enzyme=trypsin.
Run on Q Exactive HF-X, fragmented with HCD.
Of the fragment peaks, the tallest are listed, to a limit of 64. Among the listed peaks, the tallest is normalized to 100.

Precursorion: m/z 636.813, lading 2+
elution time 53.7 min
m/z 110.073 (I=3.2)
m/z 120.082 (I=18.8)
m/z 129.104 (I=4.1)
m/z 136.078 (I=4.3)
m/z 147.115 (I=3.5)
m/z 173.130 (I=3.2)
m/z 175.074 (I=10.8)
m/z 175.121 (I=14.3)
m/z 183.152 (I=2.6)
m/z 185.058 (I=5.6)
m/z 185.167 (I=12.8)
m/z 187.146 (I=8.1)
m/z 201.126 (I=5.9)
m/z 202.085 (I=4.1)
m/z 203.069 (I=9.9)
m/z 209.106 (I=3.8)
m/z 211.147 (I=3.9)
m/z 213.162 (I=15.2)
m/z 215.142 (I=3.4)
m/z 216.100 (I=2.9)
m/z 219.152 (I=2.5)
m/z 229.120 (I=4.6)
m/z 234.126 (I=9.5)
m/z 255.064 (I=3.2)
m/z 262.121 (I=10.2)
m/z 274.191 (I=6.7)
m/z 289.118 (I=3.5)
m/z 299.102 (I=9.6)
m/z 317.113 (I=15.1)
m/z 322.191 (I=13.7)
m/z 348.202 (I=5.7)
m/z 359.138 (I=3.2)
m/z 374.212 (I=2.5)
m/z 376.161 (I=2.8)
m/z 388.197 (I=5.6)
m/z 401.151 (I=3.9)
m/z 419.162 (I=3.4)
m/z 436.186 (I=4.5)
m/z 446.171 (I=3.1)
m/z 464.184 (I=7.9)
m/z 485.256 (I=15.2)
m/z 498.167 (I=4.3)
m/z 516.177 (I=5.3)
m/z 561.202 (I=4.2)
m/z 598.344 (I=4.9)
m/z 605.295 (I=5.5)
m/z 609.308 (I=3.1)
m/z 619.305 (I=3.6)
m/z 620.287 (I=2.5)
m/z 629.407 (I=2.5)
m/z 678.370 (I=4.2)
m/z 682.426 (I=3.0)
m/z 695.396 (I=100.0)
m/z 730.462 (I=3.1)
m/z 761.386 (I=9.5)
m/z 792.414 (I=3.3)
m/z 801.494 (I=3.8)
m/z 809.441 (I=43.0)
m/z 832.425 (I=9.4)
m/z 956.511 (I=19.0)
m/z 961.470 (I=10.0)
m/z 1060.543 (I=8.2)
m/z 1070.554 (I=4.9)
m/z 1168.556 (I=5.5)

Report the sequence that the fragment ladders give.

A neutral mass of 1271.611 Da follows from the precursor at m/z 636.813 with charge 2+.

Reading from the C-terminal end, the y series starts at water plus a proton (19.018):
y1 175.121: +156.103 = R
y2 322.191: +147.070 = F
y3 485.256: +163.065 = Y
y4 598.344: +113.088 = L/I
y5 695.396: +97.052 = P
y6 809.441: +114.045 = N
y7 956.511: +147.070 = F
y8 1070.554: +114.043 = N
Going from the last y ion to the whole peptide (MH+): 202.06 = possibly A + M, or C + V, or D + S (order not shown)

With a proton (1.007) as the starting point, the b ladder from the N-terminus reads:
b2 203.069: +202.062 = possibly A + M, or C + V, or D + S (order not shown)
b3 317.113: +114.044 = N
b4 464.184: +147.071 = F

That gives [202.062]NFNPLYFR; these steps do not settle the rest. L stands for leucine or isoleucine, which have the same mass.

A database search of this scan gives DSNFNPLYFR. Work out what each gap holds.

DS accounts for the 202.062 gap (calc. 202.059).
Calculated mass 1271.593 Da; observed 1271.611 Da.

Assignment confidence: 99%
Marked peaks: 120.082 [imm(F)], 136.078 [imm(Y)], 175.074 [a2], 175.121 [y1], 183.152 [internal-PL-CO], 185.058 [b2-H2O], 202.085 [internal-SN], 203.069 [b2], 211.147 [internal-PL], 234.126 [internal-NF-CO], 262.121 [internal-NF], 289.118 [a3], 299.102 [b3-H2O], 317.113 [b3], 322.191 [y2], 348.202 [y5++], 374.212 [internal-PLY], 436.186 [a4], 446.171 [b4-H2O], 464.184 [b4], 485.256 [y3], 561.202 [b5-NH3], 598.344 [y4], 678.370 [y5-NH3], 695.396 [y5], 792.414 [y6-NH3], 809.441 [y6], 956.511 [y7], 1070.554 [y8]